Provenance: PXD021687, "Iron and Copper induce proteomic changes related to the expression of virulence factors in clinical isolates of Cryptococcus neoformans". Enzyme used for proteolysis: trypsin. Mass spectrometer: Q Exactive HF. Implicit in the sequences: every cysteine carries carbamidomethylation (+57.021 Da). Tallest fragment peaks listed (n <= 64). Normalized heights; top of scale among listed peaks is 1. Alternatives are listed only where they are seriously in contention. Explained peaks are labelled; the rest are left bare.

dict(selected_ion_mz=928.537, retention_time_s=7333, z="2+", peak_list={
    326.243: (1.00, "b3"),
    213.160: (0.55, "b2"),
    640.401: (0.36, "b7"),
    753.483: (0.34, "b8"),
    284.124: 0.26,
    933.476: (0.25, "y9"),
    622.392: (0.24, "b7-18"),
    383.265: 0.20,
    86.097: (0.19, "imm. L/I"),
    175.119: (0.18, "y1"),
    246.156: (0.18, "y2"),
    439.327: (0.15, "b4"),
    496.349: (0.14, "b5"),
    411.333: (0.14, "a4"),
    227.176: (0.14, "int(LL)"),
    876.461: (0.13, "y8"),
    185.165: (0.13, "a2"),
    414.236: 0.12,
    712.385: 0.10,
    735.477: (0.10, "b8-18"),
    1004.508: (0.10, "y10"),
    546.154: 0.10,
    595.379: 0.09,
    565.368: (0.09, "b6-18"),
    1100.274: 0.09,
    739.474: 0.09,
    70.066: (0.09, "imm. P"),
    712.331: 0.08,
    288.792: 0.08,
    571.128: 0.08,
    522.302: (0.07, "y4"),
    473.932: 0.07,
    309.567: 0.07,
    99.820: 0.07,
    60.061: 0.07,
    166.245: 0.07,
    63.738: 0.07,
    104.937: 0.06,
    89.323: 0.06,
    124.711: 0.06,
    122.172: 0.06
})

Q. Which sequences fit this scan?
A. VLLLGSGLVAGPAADYIAR, very high

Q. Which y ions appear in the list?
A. y1, y2, y4, y8, y9 and y10.

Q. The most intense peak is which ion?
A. m/z 326.243, ion b3, the first 3 residues (VLL), charge 1+.

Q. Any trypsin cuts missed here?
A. There are none.